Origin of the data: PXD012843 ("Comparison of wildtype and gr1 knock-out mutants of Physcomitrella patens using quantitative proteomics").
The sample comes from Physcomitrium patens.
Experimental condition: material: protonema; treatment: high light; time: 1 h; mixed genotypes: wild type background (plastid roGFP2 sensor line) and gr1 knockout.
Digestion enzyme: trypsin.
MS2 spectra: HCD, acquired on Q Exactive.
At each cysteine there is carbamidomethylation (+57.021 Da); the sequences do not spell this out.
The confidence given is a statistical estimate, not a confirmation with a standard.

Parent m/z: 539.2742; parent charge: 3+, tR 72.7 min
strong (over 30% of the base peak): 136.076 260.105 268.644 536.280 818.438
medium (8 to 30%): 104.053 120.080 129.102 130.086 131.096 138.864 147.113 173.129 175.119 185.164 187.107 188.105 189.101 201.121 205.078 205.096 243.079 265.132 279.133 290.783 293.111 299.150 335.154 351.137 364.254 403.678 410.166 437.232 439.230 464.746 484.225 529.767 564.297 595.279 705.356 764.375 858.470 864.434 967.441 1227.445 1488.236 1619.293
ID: KEHAELGSDLPYTR
Certainty: fairly confident
Molecular formula: C70H110N20O24 | Theoretical neutral mass: 1614.8002 Da | Precursor mass error: +0.4 ppm | Intensity explained: 32% | Backbone bonds with an ion: 5 of 13 | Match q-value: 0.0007
Fragment matches: y4 at 536.280, y4^2 at 268.644, imm(Y) at 136.076, b9^2 at 484.225, b3-18^2 at 189.101, b9 at 967.441, y1 at 175.119, b5 at 595.279, y3 at 439.230